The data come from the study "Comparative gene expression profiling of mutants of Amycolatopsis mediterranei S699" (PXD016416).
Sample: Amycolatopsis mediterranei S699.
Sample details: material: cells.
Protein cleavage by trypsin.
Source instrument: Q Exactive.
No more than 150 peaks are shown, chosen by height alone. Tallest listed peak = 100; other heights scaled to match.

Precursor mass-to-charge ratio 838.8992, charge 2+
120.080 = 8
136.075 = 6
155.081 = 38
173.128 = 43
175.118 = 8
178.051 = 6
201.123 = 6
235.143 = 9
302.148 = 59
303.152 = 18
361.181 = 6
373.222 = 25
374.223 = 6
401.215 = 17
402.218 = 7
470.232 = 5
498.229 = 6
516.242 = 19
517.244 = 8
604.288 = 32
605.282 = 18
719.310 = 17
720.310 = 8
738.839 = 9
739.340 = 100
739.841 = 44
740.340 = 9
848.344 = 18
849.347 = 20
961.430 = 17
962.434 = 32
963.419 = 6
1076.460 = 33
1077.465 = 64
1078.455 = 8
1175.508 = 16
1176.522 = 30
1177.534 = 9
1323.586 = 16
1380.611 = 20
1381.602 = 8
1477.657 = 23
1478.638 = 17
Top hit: SIPGFVDLEDGWGER
Conf.: 0.99
Modifications: none
Elemental formula: C75H109N19O25
Precursor error: -0.2 ppm
Explained intensity: 38%
Cleavages seen: 8 of 14
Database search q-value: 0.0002
Source protein: Enoyl-[acyl-carrier-protein] reductase [NADH] (RAM_25150, A0A9R0NZJ6)
Neutral mass: 1675.784 Da
Marked peaks: imm(F) (120.08) | a2+ (173.13) | y1+ (175.12) | b2+ (201.12) | PGF internal (302.15) | PGF internal M+1 (303.15) | y3+ (361.18) | PGFV internal (401.22) | PGFV internal M+1 (402.22) | PGFVD internal (516.24) | PGFVD internal M+1 (517.24) | y5+ (604.29) | y6+ (719.31) | y6+ M+1 (720.31) | y13++ (738.84) | y7+ (848.34) | y8+ (961.43) | y9+ (1076.46)